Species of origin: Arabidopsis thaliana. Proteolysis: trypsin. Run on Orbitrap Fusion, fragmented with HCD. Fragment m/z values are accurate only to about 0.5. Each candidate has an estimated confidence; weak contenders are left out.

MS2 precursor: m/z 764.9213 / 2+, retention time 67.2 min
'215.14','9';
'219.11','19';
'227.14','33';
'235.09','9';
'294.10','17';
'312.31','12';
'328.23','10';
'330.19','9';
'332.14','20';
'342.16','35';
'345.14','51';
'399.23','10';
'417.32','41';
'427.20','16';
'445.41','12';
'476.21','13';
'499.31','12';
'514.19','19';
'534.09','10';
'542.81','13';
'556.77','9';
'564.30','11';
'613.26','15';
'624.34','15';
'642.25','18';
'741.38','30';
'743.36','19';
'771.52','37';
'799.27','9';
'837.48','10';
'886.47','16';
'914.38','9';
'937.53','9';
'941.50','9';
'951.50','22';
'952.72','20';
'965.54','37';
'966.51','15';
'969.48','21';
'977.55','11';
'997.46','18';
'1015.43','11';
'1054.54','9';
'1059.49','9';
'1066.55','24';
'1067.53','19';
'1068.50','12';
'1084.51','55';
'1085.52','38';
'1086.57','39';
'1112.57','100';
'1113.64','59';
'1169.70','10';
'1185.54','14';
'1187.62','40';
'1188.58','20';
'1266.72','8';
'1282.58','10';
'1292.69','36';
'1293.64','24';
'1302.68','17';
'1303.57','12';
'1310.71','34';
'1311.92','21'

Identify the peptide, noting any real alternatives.
LLDPIREQFPTIS
Conf.: 0.99

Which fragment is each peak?
1112.57 [b9]; 1113.64 [b9 13C]; 417.32 [y4]; 1187.62 [y10]; 965.54 [b8]; 1292.69 [b11-18]; 342.16 [b3]; 1310.71 [b11]; 227.14 [b2]; 1188.58 [y10 13C]; 219.11 [y2]; 1302.68 [y11]; 966.51 [b8 13C]; 1303.57 [y11 13C]; 977.55 [y8]; 564.30 [y5]; 399.23 [y4-18]; 837.48 [b7]; 937.53 [a8]

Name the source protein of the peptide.
L-ascorbate peroxidase 1, cytosolic (APX1, Q05431), residues 80 to 92; the same sequence is also encoded elsewhere (other genes: 1).